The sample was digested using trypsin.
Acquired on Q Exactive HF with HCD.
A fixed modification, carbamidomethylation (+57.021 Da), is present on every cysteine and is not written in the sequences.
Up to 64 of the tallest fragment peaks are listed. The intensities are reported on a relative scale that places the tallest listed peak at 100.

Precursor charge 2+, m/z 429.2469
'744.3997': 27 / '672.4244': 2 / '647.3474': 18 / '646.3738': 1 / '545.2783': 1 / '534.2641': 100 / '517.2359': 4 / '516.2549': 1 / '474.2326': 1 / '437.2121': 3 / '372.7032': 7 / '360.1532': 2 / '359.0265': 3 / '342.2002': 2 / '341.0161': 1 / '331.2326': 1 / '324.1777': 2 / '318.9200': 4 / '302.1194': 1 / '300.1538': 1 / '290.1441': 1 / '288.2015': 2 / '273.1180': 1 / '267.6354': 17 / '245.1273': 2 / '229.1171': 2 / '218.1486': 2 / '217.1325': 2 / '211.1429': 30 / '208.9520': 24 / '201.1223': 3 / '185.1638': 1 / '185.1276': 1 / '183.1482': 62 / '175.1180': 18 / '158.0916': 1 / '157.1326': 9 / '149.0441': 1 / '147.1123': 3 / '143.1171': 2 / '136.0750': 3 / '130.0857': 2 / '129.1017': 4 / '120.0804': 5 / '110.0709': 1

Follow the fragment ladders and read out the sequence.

The precursor is at m/z 429.2469, its charge is 2+, and its neutral mass is 856.479 Da.

Reading the y ions from the C-terminus, with water plus a proton (19.018) as the start:
y1 175.1180: +156.1002 = R
y2 290.1441: +115.0261 = D
y3 437.2121: +147.0680 = F
y4 534.2641: +97.0520 = P
y5 647.3474: +113.0833 = L/I
y6 744.3997: +97.0523 = P
Last y ion to whole peptide (MH+): 113.09 = L/I

The peptide assignment is IPLPFDR, for which the calculated mass is 856.481 Da. The steps do not tell L from I, so the letters chosen there are not shown by the ladders.

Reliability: confident
Peak annotations:
immonium F: 120.0804
y(1)-NH3: 158.0916
y(1): 175.1180
a(2): 183.1482
b(2): 211.1429
int PF-CO: 217.1325
int PF: 245.1273
y(4)++: 267.6354
y(2)-NH3: 273.1180
y(2): 290.1441
y(5)++: 324.1777
int PFD: 360.1532
y(6)++: 372.7032
y(3): 437.2121
y(4)-H2O: 516.2549
y(4)-NH3: 517.2359
y(4): 534.2641
y(5): 647.3474
y(6): 744.3997